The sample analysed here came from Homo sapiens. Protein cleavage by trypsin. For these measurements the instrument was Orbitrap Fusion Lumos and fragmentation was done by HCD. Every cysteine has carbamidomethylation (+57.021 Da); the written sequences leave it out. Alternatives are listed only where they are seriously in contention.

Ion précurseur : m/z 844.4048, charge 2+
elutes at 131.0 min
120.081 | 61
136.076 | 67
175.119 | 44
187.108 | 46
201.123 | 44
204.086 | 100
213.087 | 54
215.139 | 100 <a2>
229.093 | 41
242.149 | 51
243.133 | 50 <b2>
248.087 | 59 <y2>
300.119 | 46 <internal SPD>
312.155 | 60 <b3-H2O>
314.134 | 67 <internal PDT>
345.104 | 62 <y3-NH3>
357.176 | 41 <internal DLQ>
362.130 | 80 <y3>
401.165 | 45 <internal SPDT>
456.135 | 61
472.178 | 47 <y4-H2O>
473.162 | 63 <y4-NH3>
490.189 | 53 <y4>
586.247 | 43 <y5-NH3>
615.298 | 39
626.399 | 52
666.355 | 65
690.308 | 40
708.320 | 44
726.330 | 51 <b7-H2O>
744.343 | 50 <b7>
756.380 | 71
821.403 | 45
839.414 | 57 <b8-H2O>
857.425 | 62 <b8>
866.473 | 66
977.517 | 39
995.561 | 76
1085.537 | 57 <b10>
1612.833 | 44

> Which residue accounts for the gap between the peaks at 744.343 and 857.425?
The difference is 113.082, which corresponds to leucine or isoleucine (L/I), residue mass 113.084.

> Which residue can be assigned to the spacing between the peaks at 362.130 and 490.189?
Between the peaks lies a gap of 128.059, matching glutamine (Q), for which the residue mass is 128.059.

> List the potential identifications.
1. EISPDTTLLDLQNND (99%)